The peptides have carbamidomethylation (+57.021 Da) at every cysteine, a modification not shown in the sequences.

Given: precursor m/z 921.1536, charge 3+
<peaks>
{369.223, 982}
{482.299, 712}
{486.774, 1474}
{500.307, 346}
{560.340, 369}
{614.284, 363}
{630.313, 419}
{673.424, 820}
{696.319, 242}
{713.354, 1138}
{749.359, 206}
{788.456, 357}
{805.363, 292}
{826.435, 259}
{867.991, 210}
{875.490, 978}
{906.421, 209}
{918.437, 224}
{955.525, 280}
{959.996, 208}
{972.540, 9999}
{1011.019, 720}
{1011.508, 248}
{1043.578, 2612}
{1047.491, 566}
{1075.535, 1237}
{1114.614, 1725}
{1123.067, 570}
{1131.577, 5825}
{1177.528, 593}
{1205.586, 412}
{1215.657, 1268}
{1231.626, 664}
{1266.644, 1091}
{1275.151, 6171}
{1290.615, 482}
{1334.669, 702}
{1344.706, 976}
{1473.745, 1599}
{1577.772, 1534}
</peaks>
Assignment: LVSSIIETSTEKEETAAPSDLSNVIK (prob. 99%)
Modifications: none
Chemical formula: C118H201N29O46
Share of listed intensity explained: 78%
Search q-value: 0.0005
Residues the ladder does not order: L1-V2, S4-I5, I6-T8, S9-K12, S22-K26
Explained peaks: y_5 (560.340), y_6 +L (673.424), y_7 +D (788.456), y_8 +S (875.490), y_9 +P (972.540), y_9^2 (486.774), y_10 +A (1043.578), y_11 +A (1114.614), y_12 +T (1215.657), y_13 +E (1344.706), y_14 +E (1473.745), y_18^2 (959.996), y_21^2 +IET (1131.577), y_23^2 +SI (1231.626), y_24^2 +S (1275.151), b_5 (500.307), y_9-NH3 (955.525), y_21-NH3^2 (1123.067), y_24-NH3^2 (1266.644), b_5-H2O (482.299), int. PSDLSN (614.284)

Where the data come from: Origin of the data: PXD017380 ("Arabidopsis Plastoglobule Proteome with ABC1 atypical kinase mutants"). Biological source: Arabidopsis thaliana. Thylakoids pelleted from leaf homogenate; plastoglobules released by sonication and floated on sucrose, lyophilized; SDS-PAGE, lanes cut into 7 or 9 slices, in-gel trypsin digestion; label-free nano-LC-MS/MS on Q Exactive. Experimental condition: strain: Col-0; time: 2.5 weeks growth; medium: soil, 16 hour photoperiod. Enzymatic digestion was performed using trypsin. Acquisition was done on Q Exactive.